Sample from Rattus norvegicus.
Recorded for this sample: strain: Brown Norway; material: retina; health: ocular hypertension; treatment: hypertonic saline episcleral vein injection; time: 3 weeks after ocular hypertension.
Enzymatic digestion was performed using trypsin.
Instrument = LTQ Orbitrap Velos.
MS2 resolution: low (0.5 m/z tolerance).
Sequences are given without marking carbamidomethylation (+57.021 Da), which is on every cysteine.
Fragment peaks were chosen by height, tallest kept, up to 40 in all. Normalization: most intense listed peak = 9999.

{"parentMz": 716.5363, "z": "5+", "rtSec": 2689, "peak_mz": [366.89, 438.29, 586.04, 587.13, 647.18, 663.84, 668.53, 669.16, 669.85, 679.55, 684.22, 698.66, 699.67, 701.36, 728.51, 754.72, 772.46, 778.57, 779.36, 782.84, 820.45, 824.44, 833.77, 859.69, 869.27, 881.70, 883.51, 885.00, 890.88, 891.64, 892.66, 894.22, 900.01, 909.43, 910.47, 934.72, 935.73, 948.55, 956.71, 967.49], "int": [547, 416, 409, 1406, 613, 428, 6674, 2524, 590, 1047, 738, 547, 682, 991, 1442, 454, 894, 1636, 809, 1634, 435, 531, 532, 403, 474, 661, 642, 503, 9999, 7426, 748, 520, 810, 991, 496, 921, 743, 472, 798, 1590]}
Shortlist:
* ELEVPDEAESAEAGAVTAEAAWSAESGAAAGM[Oxidation]TQKK: 60%
* something unlisted: 40%
Annotated peaks: b8 at 883.51